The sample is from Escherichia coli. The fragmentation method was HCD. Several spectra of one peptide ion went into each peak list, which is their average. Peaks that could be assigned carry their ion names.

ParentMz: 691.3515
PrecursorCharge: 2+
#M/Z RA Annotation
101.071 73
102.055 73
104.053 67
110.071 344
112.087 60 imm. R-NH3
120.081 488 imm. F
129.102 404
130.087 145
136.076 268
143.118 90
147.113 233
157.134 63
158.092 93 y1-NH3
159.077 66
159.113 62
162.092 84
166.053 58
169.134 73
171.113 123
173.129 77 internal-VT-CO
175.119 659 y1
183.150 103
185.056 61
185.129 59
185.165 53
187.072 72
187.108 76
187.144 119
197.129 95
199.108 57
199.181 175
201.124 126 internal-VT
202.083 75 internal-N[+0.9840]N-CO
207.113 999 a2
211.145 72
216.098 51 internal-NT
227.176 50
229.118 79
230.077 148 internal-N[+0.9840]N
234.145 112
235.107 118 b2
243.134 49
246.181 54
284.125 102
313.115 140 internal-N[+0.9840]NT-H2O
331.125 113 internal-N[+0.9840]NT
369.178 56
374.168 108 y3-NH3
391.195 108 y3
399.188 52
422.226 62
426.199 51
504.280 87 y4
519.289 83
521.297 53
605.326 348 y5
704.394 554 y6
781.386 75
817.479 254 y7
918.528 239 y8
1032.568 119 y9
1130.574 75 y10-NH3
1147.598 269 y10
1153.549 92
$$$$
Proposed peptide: SFN[+0.9840]NTIVTITDR, 0.90; else SFNN[+0.9840]TIVTITDR, 0.10
PTMs: deamidation on N3; Molecular formula: C59H96N16O22; Monoisotopic mass: 1380.6885 Da; Matched intensity: 56%; Source protein: Small ribosomal subunit protein uS11 (rpsK, P0A7R9); Position in protein: 26-37; Protein's organism: Escherichia coli; Residues whose order the peaks leave open: S1-F2, T10-D11